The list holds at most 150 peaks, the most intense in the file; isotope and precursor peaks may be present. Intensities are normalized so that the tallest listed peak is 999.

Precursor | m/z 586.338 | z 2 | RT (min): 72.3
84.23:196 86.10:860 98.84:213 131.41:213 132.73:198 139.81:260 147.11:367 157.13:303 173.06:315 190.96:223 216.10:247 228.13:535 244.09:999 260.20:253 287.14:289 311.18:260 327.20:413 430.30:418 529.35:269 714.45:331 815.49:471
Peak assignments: 147.11 -> y1 +K; 260.20 -> y2 +L; 430.30 -> y4 +GL; 714.45 -> y7 +NAV; 173.06 -> b2 +GD; 244.09 -> b3 +A; 216.10 -> a3; 228.13 -> internal AVG; 287.14 -> internal TNA; 86.10 -> L/I immonium
ID: GDALTNAVGLLK (confidence 99%)
Formula: C51H90N14O17
Intensity explained: 60%
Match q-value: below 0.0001
Species: Streptococcus pneumoniae
Order taken from the database: G1-D2, L4-T5, N6-V8, G9-L10

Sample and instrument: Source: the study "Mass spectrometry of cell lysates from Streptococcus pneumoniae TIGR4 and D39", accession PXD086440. Organisms in this study: Streptococcus pneumoniae TIGR4 and Streptococcus pneumoniae D39. Sample conditions: strain: D39; genotype: wild type; material: cell lysate; extract: size-exclusion fractions 4-5, >10 kDa, SDS-PAGE band. For digestion, trypsin was used. Run on Q Exactive HF.